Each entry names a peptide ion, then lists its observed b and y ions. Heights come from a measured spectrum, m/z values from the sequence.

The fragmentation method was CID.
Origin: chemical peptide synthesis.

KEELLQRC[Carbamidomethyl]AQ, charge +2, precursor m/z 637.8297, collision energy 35
218.114 / 2% y2 | 258.145 / 11% b2 | 307.181 / 1% b5++ | 371.211 / 8% b6++ | 378.144 / 6% y3
387.187 / 7% b3 | 388.198 / 4% y6++ | 449.261 / 4% b7++ | 500.271 / 18% b4 | 509.261 / 3% y8++
529.277 / 16% b8++ | 534.245 / 54% y4 | 564.795 / 100% b9++ | 573.782 / 18% y9++ | 613.356 / 25% b5
662.304 / 79% y5 | 741.414 / 14% b6 | 775.388 / 86% y6 | 888.472 / 55% y7 | 897.515 / 17% b7
1017.515 / 74% y8 | 1057.546 / 4% b8 | 1128.583 / 37% b9 | 1146.557 / 73% y9

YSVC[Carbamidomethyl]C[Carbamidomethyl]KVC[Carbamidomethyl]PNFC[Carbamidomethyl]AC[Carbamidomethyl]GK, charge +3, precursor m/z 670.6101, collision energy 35
204.134 / 1% y2 | 218.105 / 1% y4++ | 251.103 / 5% b2 | 298.120 / 1% y5++ | 350.171 / 1% b3
364.165 / 2% y3 | 371.654 / 2% y6++ | 428.676 / 1% y7++ | 435.202 / 6% y4 | 449.202 / 4% b7++
477.202 / 30% y8++ | 510.202 / 4% b4 | 529.217 / 10% b8++ | 557.217 / 24% y9++ | 595.233 / 14% y5
606.752 / 7% y10++ | 634.765 / 13% b10++ | 708.299 / 7% b11++ | 742.301 / 17% y6 | 750.814 / 40% y12++
788.314 / 3% b12++ | 798.327 / 3% b6 | 830.830 / 100% y13++ | 856.344 / 5% y7 | 880.364 / 90% y14++
897.396 / 11% b7 | 903.848 / 3% b14++ | 923.880 / 34% y15++ | 932.359 / 2% b15++ | 953.397 / 41% y8
1057.426 / 11% b8 | 1113.427 / 6% y9 | 1154.479 / 1% b9 | 1212.496 / 2% y10 | 1268.522 / 1% b10
1340.591 / 1% y11 | 1415.590 / 1% b11

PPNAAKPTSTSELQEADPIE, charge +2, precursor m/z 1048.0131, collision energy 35
309.156 / 3% b3 | 358.197 / 30% y3 | 380.193 / 5% b4 | 451.230 / 15% b5 | 473.224 / 11% y4
483.256 / 1% b10++ | 544.261 / 2% y5 | 579.325 / 49% b6 | 591.293 / 2% b12++ | 647.836 / 2% b13++
673.304 / 5% y6 | 676.378 / 2% b7 | 711.865 / 11% b14++ | 776.386 / 18% b15++ | 777.425 / 9% b8
801.362 / 8% y7 | 811.905 / 17% b16++ | 858.420 / 1% y16++ | 864.457 / 5% b9 | 893.939 / 1% y17++
914.447 / 8% y8 | 917.945 / 5% b18++ | 950.960 / 1% y18++ | 965.505 / 25% b10 | 1052.537 / 2% b11
1130.521 / 3% y10 | 1181.580 / 23% b12 | 1231.569 / 2% y11 | 1294.664 / 36% b13 | 1318.601 / 1% y12
1419.649 / 1% y13 | 1422.722 / 31% b14 | 1516.701 / 27% y14 | 1551.765 / 19% b15 | 1622.802 / 27% b16
1644.796 / 4% y15 | 1715.833 / 2% y16 | 1737.829 / 100% b17 | 1786.870 / 1% y17 | 1900.913 / 1% y18

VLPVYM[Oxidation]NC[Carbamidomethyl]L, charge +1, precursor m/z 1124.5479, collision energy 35
406.175 / 1% y3 | 553.211 / 4% y4 | 572.344 / 1% b5 | 716.274 / 14% y5 | 719.380 / 5% b6
815.343 / 1% y6 | 833.423 / 4% b7 | 912.395 / 100% y7 | 993.453 / 10% b8 | 1025.479 / 1% y8